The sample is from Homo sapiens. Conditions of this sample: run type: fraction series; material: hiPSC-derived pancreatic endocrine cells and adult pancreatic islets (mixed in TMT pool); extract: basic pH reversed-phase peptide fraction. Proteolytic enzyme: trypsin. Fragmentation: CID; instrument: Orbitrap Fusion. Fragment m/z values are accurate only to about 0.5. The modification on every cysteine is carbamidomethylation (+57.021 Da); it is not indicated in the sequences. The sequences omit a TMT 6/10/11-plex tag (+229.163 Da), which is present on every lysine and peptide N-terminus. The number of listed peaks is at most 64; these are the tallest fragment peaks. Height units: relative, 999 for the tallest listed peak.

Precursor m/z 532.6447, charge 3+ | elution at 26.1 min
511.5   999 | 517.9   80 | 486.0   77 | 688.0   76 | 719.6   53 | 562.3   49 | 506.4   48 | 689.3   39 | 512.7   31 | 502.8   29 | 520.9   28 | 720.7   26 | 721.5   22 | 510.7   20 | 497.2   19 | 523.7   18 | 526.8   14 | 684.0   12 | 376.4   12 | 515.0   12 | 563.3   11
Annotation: b(6)^2+ = 517.9 | y(2) = 562.3 | y(2) 13C = 563.3
Best match: KGM(ox)AGDWK
Match probability: 90%
Chemical formula: C63[13C]12H121N14[15N]3O18S | Calculated monoisotopic mass: 1594.9110 Da | Error: +0.8 ppm | Intensity explained: 8% | Bonds covered: 1 of 7 | Stretches of unproven order: K1-D6, W7-K8